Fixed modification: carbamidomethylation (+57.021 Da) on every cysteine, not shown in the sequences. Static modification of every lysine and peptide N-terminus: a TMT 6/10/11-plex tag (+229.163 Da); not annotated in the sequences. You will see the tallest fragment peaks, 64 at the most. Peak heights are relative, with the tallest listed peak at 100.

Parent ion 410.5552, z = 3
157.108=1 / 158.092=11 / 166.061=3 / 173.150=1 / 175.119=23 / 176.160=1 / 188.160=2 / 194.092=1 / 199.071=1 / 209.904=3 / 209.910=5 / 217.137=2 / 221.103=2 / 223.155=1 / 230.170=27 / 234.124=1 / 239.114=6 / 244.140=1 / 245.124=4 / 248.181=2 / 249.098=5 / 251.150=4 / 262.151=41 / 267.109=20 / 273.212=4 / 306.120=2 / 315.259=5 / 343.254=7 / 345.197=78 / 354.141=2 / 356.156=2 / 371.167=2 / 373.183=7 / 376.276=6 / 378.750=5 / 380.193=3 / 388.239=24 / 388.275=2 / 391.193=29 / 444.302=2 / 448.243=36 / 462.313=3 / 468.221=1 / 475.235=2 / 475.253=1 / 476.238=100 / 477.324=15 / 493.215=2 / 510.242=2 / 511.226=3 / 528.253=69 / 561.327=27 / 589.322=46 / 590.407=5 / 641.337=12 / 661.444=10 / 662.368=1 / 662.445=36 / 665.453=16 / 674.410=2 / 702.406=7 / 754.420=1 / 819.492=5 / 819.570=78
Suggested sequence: DMIIHESR
Confidence: 99%
Error: +0.1 ppm; Share of listed intensity explained: 69%; Order not shown by the fragments: none
Peak assignments: 476.238 (b2+), 345.197 (b1+), 528.253 (y4+), 589.322 (b3+), 262.151 (y2+), 448.243 (a2+), 391.193 (y3+), 230.170 (tag ion), 561.327 (a3+), 175.119 (y1+), 267.109 (internal HE), 641.337 (y5+), 158.092 (y1-NH3+), 702.406 (b4+), 373.183 (y3-H2O+), 239.114 (internal HE-CO), 249.098 (internal HE-H2O), 251.150 (internal IH), 245.124 (y2-NH3+), 380.193 (internal IHE), 511.226 (y4-NH3+), 674.410 (a4+), 510.242 (y4-H2O+), 354.141 (internal HES), 157.108 (y1-H2O+), 244.140 (y2-H2O+), 223.155 (internal IH-CO), 754.420 (y6+)

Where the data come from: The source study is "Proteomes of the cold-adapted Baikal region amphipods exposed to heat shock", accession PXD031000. The study compares the proteome response to acute heat shock in three amphipod species, two cold-adapted endemics and one widespread Holarctic species. Animals acclimated at 6 °C were exposed to 24.6 °C or kept at 6 °C for 24 h, with additional pre-exposure controls and a pooled reference, multiplexed by TMT 10-plex labelling. Conditions of this sample: organism: Eulimnogammarus cyaneus; material: whole body; mixed conditions: heat shock (24.6 °C, 24 h), control 6 °C before and after exposition, pooled reference. Proteins were digested with trypsin. Tandem mass spectra were obtained on Q Exactive. These are deconvoluted peaks, so an ion of higher charge, the precursor included, can appear at its 1+ m/z.